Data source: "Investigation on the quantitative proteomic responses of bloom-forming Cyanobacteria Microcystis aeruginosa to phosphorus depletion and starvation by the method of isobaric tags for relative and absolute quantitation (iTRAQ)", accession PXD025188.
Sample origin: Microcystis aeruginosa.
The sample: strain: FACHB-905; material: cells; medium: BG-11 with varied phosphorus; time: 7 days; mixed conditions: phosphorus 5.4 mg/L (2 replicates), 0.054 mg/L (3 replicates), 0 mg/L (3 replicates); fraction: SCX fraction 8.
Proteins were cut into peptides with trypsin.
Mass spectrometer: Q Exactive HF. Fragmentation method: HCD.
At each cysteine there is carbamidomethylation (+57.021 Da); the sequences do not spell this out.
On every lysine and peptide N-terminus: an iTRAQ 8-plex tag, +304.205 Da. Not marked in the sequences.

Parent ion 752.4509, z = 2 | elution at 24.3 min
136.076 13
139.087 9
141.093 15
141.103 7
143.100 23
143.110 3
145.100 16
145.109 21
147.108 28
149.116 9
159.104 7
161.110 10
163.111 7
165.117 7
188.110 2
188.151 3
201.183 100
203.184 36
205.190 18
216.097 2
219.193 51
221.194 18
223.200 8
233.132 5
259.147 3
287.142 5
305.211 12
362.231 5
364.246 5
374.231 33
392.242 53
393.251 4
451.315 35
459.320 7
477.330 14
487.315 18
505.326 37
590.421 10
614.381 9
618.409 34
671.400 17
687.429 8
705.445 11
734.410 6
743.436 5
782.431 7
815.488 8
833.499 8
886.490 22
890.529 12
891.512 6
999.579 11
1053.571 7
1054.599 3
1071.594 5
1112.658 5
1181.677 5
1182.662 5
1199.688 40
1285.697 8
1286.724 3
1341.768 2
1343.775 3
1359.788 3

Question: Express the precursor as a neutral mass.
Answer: The value is 1502.887 Da, the product of (m/z − 1.00728) and 2.

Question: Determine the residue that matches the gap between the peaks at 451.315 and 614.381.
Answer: They sit 163.066 apart, and that matches tyrosine (Y) (residue mass 163.063).

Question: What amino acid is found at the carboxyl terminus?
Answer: Lysine, symbol K.

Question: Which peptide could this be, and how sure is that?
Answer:
1. SLLSQGYK	firm

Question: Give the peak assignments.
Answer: b1 at 392.24, b2 at 505.33, y1 at 451.32, b3 at 618.41, y5 at 886.49, b2-H2O at 487.32, y3 at 671.40, a2 at 477.33, immonium Y at 136.08, cleaved tag at 305.21, b6 at 890.53, y6 at 999.58, b4 at 705.45, a3 at 590.42, y2 at 614.38, b4-H2O at 687.43, b5 at 833.50, b5-H2O at 815.49, b7 at 1053.57, y4-NH3 at 782.43, parent-H2O(2+) at 743.44, y7 at 1112.66, a1 at 364.25